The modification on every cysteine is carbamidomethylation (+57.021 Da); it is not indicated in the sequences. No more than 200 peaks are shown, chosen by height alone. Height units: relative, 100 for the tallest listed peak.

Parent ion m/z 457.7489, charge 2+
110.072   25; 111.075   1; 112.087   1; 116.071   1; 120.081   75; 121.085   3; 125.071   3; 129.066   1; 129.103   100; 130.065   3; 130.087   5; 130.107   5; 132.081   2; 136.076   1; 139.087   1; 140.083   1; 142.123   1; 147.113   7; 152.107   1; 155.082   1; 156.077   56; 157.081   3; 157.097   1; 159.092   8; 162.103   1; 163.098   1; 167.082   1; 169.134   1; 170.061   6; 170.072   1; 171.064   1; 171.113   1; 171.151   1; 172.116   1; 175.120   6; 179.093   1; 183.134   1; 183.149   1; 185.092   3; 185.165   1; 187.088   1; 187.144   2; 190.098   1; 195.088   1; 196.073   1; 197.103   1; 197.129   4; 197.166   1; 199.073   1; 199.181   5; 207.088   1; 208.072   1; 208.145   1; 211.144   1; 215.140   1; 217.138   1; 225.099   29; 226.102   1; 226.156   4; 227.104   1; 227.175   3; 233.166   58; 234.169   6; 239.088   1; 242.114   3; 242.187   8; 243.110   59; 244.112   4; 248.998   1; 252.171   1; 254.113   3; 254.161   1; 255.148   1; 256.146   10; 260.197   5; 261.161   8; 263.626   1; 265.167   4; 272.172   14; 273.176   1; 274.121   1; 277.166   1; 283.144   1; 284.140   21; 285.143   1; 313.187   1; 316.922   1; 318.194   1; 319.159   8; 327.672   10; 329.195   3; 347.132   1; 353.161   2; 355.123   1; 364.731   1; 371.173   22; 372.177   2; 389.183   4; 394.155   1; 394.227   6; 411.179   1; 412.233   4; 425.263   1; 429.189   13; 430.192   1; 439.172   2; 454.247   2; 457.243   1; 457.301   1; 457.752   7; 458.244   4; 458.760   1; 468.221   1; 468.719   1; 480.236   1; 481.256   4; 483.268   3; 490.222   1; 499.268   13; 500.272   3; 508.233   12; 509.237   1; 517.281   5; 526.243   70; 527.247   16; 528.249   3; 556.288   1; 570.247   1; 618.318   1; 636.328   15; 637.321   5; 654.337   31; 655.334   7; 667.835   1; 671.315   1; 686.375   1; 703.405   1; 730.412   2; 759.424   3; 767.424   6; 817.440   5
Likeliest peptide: FLKPWSH
Probability: 0.99
PTMs: none; Molecular formula: C46H63N11O9; Precursor mass error: +2.4 ppm; Cleavages seen: 6 of 6; Source protein: T-cell surface glycoprotein CD1e, membrane-associated (CD1E, P15812); Protein positions: 76-82; Organism: Homo sapiens; Order not fixed by the main ion series: none
What each peak is: y1 156.08 | y2 243.11 | y3 429.19 | y4 526.24 | y4++ 263.63 | y5 654.34 | y5++ 327.67 | y6 767.42 | b2 261.16 | b6 759.42 | y2-H2O 225.10 | y3-H2O 411.18 | y4-H2O 508.23 | y5-H2O 636.33 | y5-NH3++ 319.16 | a2 233.17 | parent++ 457.75 | internal-KP 226.16 | internal-LK 242.19 | internal-PW-CO 256.15 | internal-WS 274.12 | internal-PW 284.14 | internal-PWS-H2O 353.16 | internal-PWS 371.17 | internal-KPW 412.23 | internal-KPWS 499.27 | Imm-H 110.07 | Imm-F 120.08 | Imm-W 159.09 | Imm-H 13C 111.08 | Imm-F 13C 121.09 | y1 13C 157.08 | y2-H2O 13C 226.10 | a2 13C 234.17 | y2 13C 244.11 | internal-PW 13C 285.14 | internal-PWS 13C 372.18 | y3 13C 430.19 | internal-KPWS 13C 500.27 | y4-H2O 13C 509.24 | y4 13C 527.25 | y4 13C2 528.25

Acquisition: This one is from Homo sapiens. Fragmentation mode: HCD.